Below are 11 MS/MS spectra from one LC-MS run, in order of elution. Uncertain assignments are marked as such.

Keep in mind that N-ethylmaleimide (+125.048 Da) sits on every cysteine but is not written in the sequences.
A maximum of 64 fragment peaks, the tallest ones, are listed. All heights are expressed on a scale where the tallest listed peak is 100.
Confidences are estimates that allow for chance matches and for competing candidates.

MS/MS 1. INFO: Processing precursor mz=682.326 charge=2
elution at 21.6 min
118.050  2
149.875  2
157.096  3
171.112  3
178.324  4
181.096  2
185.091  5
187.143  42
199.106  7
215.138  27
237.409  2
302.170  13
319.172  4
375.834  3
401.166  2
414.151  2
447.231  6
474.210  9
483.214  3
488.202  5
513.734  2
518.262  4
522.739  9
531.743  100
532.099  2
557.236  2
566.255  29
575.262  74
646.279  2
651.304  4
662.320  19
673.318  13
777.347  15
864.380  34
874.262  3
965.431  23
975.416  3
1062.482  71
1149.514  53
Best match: TLSPTSDSGAGAGSR (prob. 0.99)
Matched peaks: 157.10 internal SP-CO, 171.11 internal PT-CO, 181.10 internal PT-H2O, 185.09 internal SP, 187.14 a2, 199.11 internal PT, 215.14 b2, 302.17 b3, 319.17 y3, 401.17 internal PTSD, 447.23 y5, 474.21 y11-H2O^2+, 483.21 y11^2+, 488.20 internal PTSDS, 518.26 y6, 522.74 y12-H2O^2+, 531.74 y12^2+, 566.26 y13-H2O^2+, 575.26 y13^2+, 662.32 y8, 673.32 parent-H2O^2+, 777.35 y9, 864.38 y10, 965.43 y11, 1062.48 y12, 1149.51 y13

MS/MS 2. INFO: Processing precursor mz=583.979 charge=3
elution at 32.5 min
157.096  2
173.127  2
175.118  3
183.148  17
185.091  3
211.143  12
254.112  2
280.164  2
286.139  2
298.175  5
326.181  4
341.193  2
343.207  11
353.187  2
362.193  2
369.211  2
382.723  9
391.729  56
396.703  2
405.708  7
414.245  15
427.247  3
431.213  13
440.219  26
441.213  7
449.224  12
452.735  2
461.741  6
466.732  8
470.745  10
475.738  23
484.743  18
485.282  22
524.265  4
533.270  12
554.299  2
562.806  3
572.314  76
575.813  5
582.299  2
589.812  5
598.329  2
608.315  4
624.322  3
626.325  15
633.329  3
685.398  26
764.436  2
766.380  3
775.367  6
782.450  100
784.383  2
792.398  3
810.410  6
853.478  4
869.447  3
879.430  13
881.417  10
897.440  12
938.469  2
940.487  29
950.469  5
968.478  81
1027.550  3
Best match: PSRPSTPSSAPLSAAPAR (prob. 0.99)
Matched peaks: 157.10 a2, 175.12 y1, 183.15 internal PL-CO, 185.09 b2, 211.14 internal PL, 280.16 internal PLS-H2O, 286.14 internal PST, 298.18 internal PLS, 326.18 y3-NH3, 341.19 b3, 343.21 y3, 353.19 b7-H2O^2+, 362.19 b7^2+, 369.21 internal SAPL, 382.72 y8-H2O^2+, 391.73 y8^2+, 396.70 b8-H2O^2+, 405.71 b8^2+, 414.25 y4, 427.25 y9^2+, 440.22 b9-H2O^2+, 449.22 b9^2+, 475.74 b10-H2O^2+, 484.74 b10^2+, 485.28 y5, 524.27 b11-H2O^2+, 533.27 b11^2+, 554.30 y6-H2O, 562.81 y12^2+, 572.31 y6, 589.81 b12^2+, 598.33 a6, 608.32 b6-H2O, 624.32 b13-H2O^2+, 626.33 b6, 633.33 b13^2+, 685.40 y7, 764.44 y8-H2O, 782.45 y8, 792.40 b8-H2O, 810.41 b8, 869.45 a9, 879.43 b9-H2O, 897.44 b9, 940.49 a10, 950.47 b10-H2O, 968.48 b10, 1027.55 y11

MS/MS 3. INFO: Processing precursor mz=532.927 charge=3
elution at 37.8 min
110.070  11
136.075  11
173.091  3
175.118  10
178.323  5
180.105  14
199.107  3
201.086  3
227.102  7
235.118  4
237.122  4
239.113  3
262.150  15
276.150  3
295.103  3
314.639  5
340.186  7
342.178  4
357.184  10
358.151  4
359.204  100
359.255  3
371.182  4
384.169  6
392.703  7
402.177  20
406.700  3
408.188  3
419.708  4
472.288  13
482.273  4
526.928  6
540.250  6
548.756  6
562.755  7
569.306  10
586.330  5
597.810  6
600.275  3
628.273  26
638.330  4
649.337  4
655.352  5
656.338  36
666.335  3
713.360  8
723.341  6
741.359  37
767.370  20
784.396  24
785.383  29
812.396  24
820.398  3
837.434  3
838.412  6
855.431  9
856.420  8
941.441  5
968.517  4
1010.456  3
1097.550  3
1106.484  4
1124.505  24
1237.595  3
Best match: YTHPELAESN(-17.03)LPSR (prob. 0.70)
Matched peaks: 110.07 imm(H), 136.08 imm(Y), 173.09 internal AE-CO, 175.12 y1, 180.11 y3^2+, 199.11 internal PE-CO, 201.09 internal AE, 227.10 internal PE, 235.12 internal HP, 237.12 a2, 239.11 internal TH, 262.15 y2, 276.15 y5-H2O^2+, 314.64 b5^2+, 340.19 internal PEL, 342.18 y3-NH3, 359.20 y3, 371.18 b6^2+, 384.17 b3-H2O, 402.18 b3, 406.70 b7^2+, 419.71 y8-H2O^2+, 472.29 y4, 526.93 parent-H2O^3+, 569.31 y5, 600.28 a5, 628.27 b5, 638.33 y6-H2O, 656.34 y6, 713.36 a6, 723.34 b6-H2O, 741.36 b6, 767.37 y7-H2O, 784.40 a7, 785.38 y7, 812.40 b7, 838.41 y8-H2O, 856.42 y8, 941.44 b8, 1010.46 b9-H2O

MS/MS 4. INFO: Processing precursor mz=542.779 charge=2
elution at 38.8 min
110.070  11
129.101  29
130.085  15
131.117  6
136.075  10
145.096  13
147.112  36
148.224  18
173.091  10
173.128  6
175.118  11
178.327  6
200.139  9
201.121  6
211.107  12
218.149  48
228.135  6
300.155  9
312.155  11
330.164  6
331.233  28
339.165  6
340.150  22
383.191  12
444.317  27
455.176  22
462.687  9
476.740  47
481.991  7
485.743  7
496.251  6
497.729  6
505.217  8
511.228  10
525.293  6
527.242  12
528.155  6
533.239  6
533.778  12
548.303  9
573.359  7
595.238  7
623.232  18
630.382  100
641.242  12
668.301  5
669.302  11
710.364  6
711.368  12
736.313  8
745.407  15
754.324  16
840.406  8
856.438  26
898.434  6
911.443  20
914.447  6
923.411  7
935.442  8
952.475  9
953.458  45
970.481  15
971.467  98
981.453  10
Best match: IN(-17.03)EDGELLAK (prob. 0.75)
Matched peaks: 129.10 y1-H2O, 130.09 y1-NH3, 147.11 y1, 200.14 y2-H2O, 201.12 y2-NH3, 211.11 b2, 218.15 y2, 300.16 internal GEL, 312.16 a3, 331.23 y3, 340.15 b3, 444.32 y4, 455.18 b4, 533.78 parent-H2O^2+, 573.36 y5, 623.23 b6-H2O, 630.38 y6, 641.24 b6, 736.31 b7-H2O, 745.41 y7, 754.32 b7, 856.44 y8-H2O, 953.46 y9-H2O, 971.47 y9

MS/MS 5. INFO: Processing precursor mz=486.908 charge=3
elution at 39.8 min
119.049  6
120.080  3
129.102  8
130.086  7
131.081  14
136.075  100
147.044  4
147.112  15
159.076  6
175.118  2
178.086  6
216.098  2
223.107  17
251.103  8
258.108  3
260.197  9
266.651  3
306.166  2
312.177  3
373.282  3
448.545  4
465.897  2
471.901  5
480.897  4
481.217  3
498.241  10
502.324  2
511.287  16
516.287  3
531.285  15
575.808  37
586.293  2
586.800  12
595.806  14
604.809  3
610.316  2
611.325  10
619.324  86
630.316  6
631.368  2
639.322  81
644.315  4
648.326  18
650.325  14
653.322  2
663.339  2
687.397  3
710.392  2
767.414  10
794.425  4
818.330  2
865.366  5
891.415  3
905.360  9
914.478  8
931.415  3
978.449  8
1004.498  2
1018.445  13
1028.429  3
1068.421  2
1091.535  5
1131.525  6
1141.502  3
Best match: SAGAEQFGVIGEHR picked at isotope +1 (prob. 0.90)
Matched peaks: 120.08 imm(F), 131.08 a2, 159.08 b2, 175.12 y1, 216.10 b3, 306.17 y5^2+, 312.18 y2, 480.90 parent-NH3^3+, 481.22 y4-NH3, 498.24 y4, 586.29 y10^2+, 611.33 y5, 650.33 y12^2+, 710.39 y6, 767.41 y7, 914.48 y8

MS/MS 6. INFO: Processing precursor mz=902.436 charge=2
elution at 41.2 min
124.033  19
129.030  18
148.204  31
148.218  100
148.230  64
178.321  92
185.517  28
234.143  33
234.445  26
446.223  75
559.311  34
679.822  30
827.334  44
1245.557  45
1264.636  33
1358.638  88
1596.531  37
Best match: PAYHAGDDLPAHLPDSK (prob. 0.90)
Matched peaks: 234.14 y2, 446.22 y4, 559.31 y5, 679.82 b13^2+, 827.33 b8, 1245.56 b12, 1264.64 y12, 1358.64 b13

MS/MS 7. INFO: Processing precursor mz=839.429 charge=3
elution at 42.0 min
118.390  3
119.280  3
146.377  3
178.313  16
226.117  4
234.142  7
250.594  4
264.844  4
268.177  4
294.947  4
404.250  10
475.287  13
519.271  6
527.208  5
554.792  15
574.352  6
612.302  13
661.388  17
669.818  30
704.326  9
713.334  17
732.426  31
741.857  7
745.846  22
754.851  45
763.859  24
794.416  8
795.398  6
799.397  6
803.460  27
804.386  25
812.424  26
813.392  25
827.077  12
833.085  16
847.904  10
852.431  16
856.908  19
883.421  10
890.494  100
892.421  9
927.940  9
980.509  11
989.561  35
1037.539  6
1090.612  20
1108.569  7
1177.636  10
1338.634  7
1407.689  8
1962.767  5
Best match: KRPAEETPAGADDSTVSAASVAGLSK picked at isotope +1 (prob. 0.99)
Matched peaks: 226.12 internal PAG, 234.14 y2, 268.18 b2-NH3, 404.25 y4, 475.29 y5, 519.27 b10^2+, 527.21 internal PAGADD, 554.79 b11^2+, 574.35 y6, 612.30 b12^2+, 661.39 y7, 669.82 b13^2+, 704.33 b14-H2O^2+, 713.33 b14^2+, 732.43 y8, 754.85 b15-H2O^2+, 763.86 b15^2+, 794.42 b7-H2O, 795.40 b7-NH3, 803.46 y9, 804.39 b16-H2O^2+, 812.42 b7, 813.39 b16^2+, 833.09 parent-H2O^3+, 847.90 b17-H2O^2+, 852.43 y19^2+, 856.91 b17^2+, 883.42 b18-H2O^2+, 890.49 y10, 892.42 b18^2+, 927.94 b19^2+, 980.51 b9, 989.56 y11, 1037.54 b10, 1090.61 y12, 1108.57 b11, 1177.64 y13, 1338.63 b13, 1407.69 y15

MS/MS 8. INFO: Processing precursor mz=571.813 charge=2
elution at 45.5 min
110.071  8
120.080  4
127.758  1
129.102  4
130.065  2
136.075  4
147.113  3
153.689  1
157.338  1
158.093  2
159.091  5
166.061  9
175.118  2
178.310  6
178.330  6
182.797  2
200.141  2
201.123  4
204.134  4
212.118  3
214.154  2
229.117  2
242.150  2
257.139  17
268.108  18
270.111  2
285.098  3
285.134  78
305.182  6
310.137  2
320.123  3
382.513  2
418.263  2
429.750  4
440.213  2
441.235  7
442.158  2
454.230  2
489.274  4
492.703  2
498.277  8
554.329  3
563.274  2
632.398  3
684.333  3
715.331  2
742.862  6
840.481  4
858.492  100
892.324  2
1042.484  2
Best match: FHPETLITGK (prob. 0.99)
Matched peaks: 110.07 imm(H), 120.08 imm(F), 129.10 y1-H2O, 147.11 y1, 204.13 y2, 257.14 a2, 285.13 b2, 305.18 y3, 418.26 y4, 429.75 y8^2+, 441.24 internal PETL, 489.27 y9-H2O^2+, 498.28 y9^2+, 632.40 y6, 840.48 y8-H2O, 858.49 y8

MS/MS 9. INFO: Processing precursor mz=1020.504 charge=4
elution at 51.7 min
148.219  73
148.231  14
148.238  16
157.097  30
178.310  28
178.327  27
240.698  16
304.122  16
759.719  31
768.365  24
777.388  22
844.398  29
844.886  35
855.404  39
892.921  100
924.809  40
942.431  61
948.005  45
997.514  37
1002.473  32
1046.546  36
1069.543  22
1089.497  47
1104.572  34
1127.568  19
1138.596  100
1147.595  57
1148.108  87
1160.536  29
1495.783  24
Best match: SPPPLQHPRPQHPPSQIPSQSPPPDAFAFSSSNTYQR picked at isotope +1 (prob. 0.60)
Matched peaks: 157.10 a2, 768.37 y6, 844.40 y15^2+, 855.40 y7, 892.92 y16^2+, 942.43 y8, 948.01 b17^2+, 1089.50 y9, 1138.60 b21-H2O^2+, 1147.60 b21^2+, 1160.54 y10

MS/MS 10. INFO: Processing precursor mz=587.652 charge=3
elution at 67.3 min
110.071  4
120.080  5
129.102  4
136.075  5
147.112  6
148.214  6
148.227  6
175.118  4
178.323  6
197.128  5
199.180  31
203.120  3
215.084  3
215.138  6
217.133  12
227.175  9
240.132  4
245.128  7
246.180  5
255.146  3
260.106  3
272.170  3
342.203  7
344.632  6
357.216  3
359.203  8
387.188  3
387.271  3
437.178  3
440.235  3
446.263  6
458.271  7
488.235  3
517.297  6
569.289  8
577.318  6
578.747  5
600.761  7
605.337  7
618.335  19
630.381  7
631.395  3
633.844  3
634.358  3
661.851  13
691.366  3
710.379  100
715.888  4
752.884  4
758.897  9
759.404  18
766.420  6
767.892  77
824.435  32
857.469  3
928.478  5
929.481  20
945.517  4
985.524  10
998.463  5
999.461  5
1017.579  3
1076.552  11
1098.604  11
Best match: ILDPSHIQH(+15.99)VFVSPR (prob. 0.75)
Matched peaks: 110.07 imm(H), 120.08 imm(F), 175.12 y1, 199.18 a2, 227.18 b2, 255.15 y2-NH3, 272.17 y2, 342.20 b3, 359.20 y3, 437.18 internal DPSH, 458.27 y4, 605.34 y5, 618.34 y10^2+, 661.85 y11^2+, 710.38 y12^2+, 758.90 y13-H2O^2+, 767.89 y13^2+, 824.44 y14^2+, 857.47 y7, 985.52 y8, 1098.60 y9

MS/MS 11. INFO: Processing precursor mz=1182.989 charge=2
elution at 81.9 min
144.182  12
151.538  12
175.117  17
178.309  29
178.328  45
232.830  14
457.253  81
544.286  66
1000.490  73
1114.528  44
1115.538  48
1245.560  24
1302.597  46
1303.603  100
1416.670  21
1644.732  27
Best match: EAGCSM(+15.99)CLGMNPDMLSPGQR picked at isotope +2 (prob. 0.90)
Matched peaks: 175.12 y1, 457.25 y4, 544.29 y5, 1000.49 y9, 1114.53 y10, 1115.54 y10 isotope, 1245.56 y11, 1302.60 y12, 1303.60 y12 isotope

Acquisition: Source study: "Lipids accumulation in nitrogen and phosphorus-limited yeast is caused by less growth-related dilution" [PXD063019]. The study's record names Yarrowia lipolytica and Rhodotorula toruloides. Sample conditions: strain: IFO0880; material: cells; method: label-free data-dependent acquisition, Orbitrap Fusion Lumos. Digest: trypsin. Fragmentation: HCD.